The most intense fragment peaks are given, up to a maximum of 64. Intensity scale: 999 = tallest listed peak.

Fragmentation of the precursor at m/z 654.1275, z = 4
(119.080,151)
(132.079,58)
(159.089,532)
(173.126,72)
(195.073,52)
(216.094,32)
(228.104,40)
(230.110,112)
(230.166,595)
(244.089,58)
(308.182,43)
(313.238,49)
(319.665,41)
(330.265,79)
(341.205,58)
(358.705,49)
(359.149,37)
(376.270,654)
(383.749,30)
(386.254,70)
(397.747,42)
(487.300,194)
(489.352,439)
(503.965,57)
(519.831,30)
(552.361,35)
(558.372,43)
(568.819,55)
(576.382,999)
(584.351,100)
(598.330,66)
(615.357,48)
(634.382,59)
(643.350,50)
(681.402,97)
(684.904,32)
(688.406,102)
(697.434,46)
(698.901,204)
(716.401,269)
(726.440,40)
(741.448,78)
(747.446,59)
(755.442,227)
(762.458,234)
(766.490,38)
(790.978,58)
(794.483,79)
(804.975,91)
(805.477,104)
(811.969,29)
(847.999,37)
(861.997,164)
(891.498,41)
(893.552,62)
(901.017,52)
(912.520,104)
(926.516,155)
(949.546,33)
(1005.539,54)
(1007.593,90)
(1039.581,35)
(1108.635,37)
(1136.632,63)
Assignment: TQEK[TMT6plex]PPK[TMT6plex]ELVNEWSLK[TMT6plex] - 0.99
Modified residues: a TMT 6/10/11-plex tag on K4, a TMT 6/10/11-plex tag on K7 and a TMT 6/10/11-plex tag on K16
Chemical formula: C111[13C]12H200N25[15N]3O33
Monoisotopic mass: 2612.5146 Da
Intensity explained: 78%
Species: Mus musculus
Observed mass: 2612.481 Da
Order taken from the database: T1-Q2, P6-K7
Labelled peaks:
* 159.089 = W immonium
* 216.094 = internal NE-CO
* 230.110 = b(2)
* 230.166 = tag ion
* 244.089 = internal NE
* 358.705 = b(4)++
* 359.149 = b(3)
* 376.270 = y(1)
* 487.300 = internal EK[TMT6plex]
* 489.352 = y(2)
* 503.965 = b(9)+++
* 552.361 = internal K[TMT6plex]PP
* 558.372 = y(3)-H2O
* 576.382 = y(3)
* 584.351 = internal EK[TMT6plex]P
* 615.357 = internal QEK[TMT6plex]
* 634.382 = b(7)++
* 681.402 = internal EK[TMT6plex]PP
* 688.406 = a(4)
* 697.434 = internal PK[TMT6plex]EL
* 698.901 = b(8)++
* 716.401 = b(4)
* 755.442 = b(9)++
* 762.458 = y(4)
* 794.483 = internal PPK[TMT6plex]EL
* 804.975 = b(10)++
* 805.477 = b(10)++ M+1
* 861.997 = b(11)++
* 891.498 = y(5)
* 893.552 = internal PPK[TMT6plex]ELV
* 901.017 = y(11)++
* 926.516 = b(12)++
* 949.546 = y(12)++
* 1005.539 = y(6)

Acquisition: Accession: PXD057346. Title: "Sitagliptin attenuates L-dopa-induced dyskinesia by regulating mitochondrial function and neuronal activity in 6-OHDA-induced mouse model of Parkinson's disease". Species: Mus musculus. Conditions of this sample: run type: fraction series; material: striatum; mixed conditions: vehicle + L-dopa and sitagliptin + L-dopa; fraction: fraction 05. Proteins were proteolysed with trypsin. Recorded with HCD fragmentation (instrument: Orbitrap Exploris 240).